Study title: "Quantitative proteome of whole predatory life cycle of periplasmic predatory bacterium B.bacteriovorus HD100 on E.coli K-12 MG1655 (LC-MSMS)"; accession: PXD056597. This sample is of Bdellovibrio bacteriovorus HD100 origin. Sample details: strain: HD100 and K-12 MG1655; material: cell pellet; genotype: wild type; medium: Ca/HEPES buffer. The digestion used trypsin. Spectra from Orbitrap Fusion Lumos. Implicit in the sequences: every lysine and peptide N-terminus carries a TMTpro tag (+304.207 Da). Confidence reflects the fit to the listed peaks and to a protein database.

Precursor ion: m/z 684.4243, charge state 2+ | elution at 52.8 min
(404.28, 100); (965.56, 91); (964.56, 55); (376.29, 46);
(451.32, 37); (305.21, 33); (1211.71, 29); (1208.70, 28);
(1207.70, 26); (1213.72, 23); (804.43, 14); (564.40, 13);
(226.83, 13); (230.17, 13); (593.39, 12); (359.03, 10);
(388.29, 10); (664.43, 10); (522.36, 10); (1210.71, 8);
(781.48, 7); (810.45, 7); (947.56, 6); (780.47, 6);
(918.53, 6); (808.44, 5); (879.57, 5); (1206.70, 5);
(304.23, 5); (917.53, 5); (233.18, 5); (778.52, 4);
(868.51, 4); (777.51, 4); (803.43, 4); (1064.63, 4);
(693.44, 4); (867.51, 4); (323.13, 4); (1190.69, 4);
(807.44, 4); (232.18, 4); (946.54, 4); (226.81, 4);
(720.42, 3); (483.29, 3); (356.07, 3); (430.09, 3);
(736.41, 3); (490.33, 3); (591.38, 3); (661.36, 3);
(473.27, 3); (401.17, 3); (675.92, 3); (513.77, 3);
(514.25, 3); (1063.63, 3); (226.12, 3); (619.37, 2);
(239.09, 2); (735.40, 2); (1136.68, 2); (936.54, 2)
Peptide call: VPSSELK, probability 99%
Modified residues: only the fixed ones
Calculated monoisotopic mass: 1366.8317 Da
Precursor error: +1.7 ppm
Source protein: Phenylalanine--tRNA ligase beta subunit (pheT, Q6MMJ1)
Organism: Bdellovibrio bacteriovorus
Precursor neutral mass: 1366.834 Da
Residues the ladder does not order: none
Marked peaks: b1 (404.28), y6 (964.56), a1 (376.29), y1 (451.32), whole tag (305.21), y2 (564.40), y4 (780.47), b6 (917.53), y5 isotope (868.51), y3 (693.44), y5 (867.51), y6-H2O (946.54), internal PSSE (401.17), internal PSSEL (514.25)